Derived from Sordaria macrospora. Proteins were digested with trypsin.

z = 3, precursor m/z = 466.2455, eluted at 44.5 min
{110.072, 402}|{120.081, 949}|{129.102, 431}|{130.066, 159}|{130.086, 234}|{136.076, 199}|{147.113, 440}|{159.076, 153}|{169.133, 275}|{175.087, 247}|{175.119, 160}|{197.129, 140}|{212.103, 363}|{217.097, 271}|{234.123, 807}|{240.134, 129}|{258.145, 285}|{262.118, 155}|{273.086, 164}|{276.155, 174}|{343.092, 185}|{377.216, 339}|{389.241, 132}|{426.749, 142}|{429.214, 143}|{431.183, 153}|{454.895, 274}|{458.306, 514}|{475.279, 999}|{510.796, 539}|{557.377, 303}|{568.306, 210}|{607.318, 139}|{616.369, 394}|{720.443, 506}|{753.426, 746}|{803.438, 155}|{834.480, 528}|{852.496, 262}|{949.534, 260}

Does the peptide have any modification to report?
No, none.

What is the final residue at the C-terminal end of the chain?
Lysine (K).

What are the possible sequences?
NFDAPVHNLLEK
Certainty: almost certain, 99%
Next best: none

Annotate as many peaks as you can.
110.072: immonium H
120.081: immonium F
129.102: y_1-H2O
130.066: y_2-NH3++
130.086: y_1-NH3
147.113: y_1
169.133: PV-CO internal
197.129: PV internal
234.123: a_2
258.145: y_2-H2O
262.118: b_2
276.155: y_2
377.216: y_6++
389.241: y_3
426.749: y_7++
475.279: y_8++
510.796: y_9++
568.306: y_10++
616.369: y_5
753.426: y_6
834.480: y_7-H2O
852.496: y_7

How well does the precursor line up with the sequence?
Using the theoretical m/z of 466.2455, one obtains an error of 0.0 ppm.